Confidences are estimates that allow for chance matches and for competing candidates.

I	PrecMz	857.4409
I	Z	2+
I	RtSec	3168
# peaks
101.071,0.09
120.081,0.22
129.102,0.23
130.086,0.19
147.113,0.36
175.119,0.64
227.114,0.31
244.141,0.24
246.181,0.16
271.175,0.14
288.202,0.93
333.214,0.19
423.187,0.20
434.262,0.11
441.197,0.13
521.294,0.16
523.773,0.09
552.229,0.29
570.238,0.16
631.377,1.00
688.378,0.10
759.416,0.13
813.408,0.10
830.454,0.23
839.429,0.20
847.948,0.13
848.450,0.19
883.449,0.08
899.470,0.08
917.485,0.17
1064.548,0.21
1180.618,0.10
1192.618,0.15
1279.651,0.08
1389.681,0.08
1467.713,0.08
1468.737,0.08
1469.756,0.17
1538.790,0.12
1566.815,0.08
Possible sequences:
1. SRPFTVAASFQSTSVK picked at isotope +1, 0.40
2. other, 0.60
Measured neutral mass: 1712.867 Da (M+1 peak)
Ion assignments: Q immonium 101.07 | F immonium 120.08 | y(1)-H2O 129.10 | y(1)-NH3 130.09 | y(1) 147.11 | b(2)-NH3 227.11 | b(2) 244.14 | y(2) 246.18 | y(3) 333.21 | y(4) 434.26 | y(5) 521.29 | b(10)-H2O^2 523.77 | b(6) 688.38 | b(7) 759.42 | b(8) 830.45 | precursor-H2O^2 847.95 | precursor-NH3^2 848.45 | y(8) 883.45 | b(9)-H2O 899.47 | b(9) 917.49 | b(10) 1064.55 | b(11) 1192.62 | b(12) 1279.65 | b(14) 1467.71 | y(14) 1469.76 | a(15) 1538.79 | b(15) 1566.82

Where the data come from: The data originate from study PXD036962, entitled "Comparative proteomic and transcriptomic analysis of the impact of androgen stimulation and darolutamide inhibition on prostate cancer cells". The sample was obtained from Homo sapiens. Experimental condition: strain: VCaP; material: prostate cancer cell line. The protein sample was treated with trypsin for digestion. Fragmentation was carried out by HCD, with Q Exactive Plus as the instrument.